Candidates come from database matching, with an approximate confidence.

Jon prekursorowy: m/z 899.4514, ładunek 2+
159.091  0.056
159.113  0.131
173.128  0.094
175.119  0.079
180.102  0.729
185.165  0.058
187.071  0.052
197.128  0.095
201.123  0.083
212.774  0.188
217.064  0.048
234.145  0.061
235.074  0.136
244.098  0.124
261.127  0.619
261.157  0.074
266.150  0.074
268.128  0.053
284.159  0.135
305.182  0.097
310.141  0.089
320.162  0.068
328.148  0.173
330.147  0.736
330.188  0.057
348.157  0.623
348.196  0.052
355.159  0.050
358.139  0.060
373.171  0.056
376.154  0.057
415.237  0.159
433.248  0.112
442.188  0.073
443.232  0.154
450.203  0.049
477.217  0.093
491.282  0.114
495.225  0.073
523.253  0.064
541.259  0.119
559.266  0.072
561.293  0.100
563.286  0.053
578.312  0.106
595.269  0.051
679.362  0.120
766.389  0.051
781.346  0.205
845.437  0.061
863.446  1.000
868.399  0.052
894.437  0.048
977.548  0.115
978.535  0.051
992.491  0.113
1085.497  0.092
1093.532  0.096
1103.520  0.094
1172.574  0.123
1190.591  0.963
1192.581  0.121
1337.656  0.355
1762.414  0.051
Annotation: 863.446 = y9, 1190.591 = y12, 330.147 = b3-H2O, 348.157 = b3, 261.127 = b2, 1337.656 = y13, 328.148 = int. PTE, 443.232 = b4-H2O, 235.074 = int. M[Oxidation]S, 284.159 = b3-CH4SO, 1172.574 = y12-H2O, 679.362 = y7, 491.282 = y5, 992.491 = y10, 578.312 = y6, 561.293 = y6-NH3, 305.182 = y3, 1093.532 = y11, 197.128 = b2-CH4SO, 173.128 = int. SI-CO, 310.141 = int. PTE-H2O, 201.123 = int. SI, 261.157 = int. IF, 495.225 = int. M[Oxidation]SIF, 320.162 = a3, 845.437 = y9-H2O, 234.145 = y2, 373.171 = int. PSTS, 766.389 = y8, 217.064 = int. M[Oxidation]S-H2O
Sequence: LM[Oxidation]SIFPTEPSTSSVASK
Chance of being right: 0.99
Mods: oxidation on M2
Error: +0.9 ppm
Share of listed intensity explained: 65%
Backbone bonds with an ion: 13 of 16
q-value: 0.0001
From protein: Transformation/transcription domain-associated protein (TRRAP, Q9Y4A5)
Residues: 2219-2235
Organism: Homo sapiens
Measured neutral mass: 1796.888 Da
Order taken from the database: L1-M2, S13-V14, S16-K17

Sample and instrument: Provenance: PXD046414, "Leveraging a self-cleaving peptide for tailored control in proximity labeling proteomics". The material is from Homo sapiens. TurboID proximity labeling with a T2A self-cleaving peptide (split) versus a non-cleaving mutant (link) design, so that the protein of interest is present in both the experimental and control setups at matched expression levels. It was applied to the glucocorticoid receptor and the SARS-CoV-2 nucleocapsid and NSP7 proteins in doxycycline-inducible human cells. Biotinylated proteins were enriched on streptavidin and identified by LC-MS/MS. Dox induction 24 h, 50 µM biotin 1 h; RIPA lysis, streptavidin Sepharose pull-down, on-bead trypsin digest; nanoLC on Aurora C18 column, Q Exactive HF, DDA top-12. Experimental condition: material: cells; extract: streptavidin pull-down of biotinylated proteins. Peptides were generated by digestion with trypsin. The mass spectrometer was Q Exactive HF. Where isotope peaks gave a fragment's charge, it was converted to its singly charged m/z.